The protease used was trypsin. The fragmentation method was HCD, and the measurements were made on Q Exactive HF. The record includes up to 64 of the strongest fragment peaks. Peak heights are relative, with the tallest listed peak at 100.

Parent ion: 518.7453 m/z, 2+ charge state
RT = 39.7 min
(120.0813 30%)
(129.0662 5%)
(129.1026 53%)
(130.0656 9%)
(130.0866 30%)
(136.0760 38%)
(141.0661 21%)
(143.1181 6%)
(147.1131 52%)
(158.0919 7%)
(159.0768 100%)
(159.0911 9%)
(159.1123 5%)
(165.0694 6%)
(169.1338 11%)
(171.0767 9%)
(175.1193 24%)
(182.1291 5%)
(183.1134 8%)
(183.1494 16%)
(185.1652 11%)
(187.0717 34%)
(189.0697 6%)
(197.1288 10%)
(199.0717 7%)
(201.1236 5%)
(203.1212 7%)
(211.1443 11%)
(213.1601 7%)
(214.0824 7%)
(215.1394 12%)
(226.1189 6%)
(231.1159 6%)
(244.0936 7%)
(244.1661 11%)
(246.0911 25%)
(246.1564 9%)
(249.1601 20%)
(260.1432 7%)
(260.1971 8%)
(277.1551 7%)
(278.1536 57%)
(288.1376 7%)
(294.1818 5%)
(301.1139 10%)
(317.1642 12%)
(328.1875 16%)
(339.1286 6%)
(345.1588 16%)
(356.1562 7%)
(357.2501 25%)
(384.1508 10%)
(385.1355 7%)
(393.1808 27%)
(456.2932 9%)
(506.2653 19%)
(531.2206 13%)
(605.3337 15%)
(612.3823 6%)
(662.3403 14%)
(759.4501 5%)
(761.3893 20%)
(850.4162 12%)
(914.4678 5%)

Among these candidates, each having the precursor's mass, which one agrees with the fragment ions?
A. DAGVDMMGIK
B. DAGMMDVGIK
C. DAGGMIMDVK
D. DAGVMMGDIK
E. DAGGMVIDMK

DAGGMVIDMK, labeled E. Matching b and y ions: 5 for A, 5 for B, 6 for C, 5 for D and 10 for E.

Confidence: confident
Annotation: 147.1131 [y1], 278.1536 [y2], 393.1808 [y3], 506.2653 [y4], 605.3337 [y5], 850.4162 [y8], 187.0717 [b2], 244.0936 [b3], 301.1139 [b4], 531.2206 [b6], 129.1026 [y1-H2O], 130.0866 [y1-NH3], 260.1432 [y2-H2O], 159.0768 [a2], 246.0911 [int GGM], 288.1376 [int GMV], 328.1875 [int VID], 345.1588 [int GGMV]